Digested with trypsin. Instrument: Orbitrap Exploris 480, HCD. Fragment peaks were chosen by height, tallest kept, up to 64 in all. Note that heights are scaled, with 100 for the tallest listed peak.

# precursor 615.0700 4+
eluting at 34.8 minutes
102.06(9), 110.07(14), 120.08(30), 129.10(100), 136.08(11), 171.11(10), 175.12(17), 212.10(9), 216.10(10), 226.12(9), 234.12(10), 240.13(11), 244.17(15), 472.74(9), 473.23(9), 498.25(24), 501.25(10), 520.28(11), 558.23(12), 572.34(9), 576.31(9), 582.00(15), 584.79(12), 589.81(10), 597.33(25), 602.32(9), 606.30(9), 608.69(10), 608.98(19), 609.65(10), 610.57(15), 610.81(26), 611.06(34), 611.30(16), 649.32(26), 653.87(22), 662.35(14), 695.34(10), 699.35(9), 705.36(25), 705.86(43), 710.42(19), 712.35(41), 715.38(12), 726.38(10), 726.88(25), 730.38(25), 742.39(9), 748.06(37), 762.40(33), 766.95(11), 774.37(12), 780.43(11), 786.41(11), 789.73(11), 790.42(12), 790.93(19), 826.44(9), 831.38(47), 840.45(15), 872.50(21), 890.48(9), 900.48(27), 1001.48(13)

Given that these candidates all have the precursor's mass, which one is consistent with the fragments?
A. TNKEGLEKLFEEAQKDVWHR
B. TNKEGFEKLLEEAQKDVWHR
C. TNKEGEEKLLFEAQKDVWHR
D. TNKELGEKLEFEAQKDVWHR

B, i.e. TNKEGFEKLLEEAQKDVWHR. The number of matched b and y ions is 14 for A, 16 for B, 12 for C and 13 for D.

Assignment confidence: 99%
Ions assigned:
* 102.06 = immonium E
* 110.07 = immonium H
* 120.08 = immonium F
* 175.12 = y1
* 216.10 = b2
* 473.23 = b4
* 498.25 = y3
* 520.28 = y8++
* 584.79 = y9++
* 597.33 = y4
* 610.57 = precursor-H2O++++
* 610.81 = precursor-NH3++++
* 611.06 = precursor-NH3++++ isotope
* 649.32 = y10++
* 662.35 = y16+++
* 705.36 = y17+++
* 705.86 = y11++
* 712.35 = y5
* 748.06 = y18+++
* 762.40 = y12++
* 826.44 = y13++
* 840.45 = y6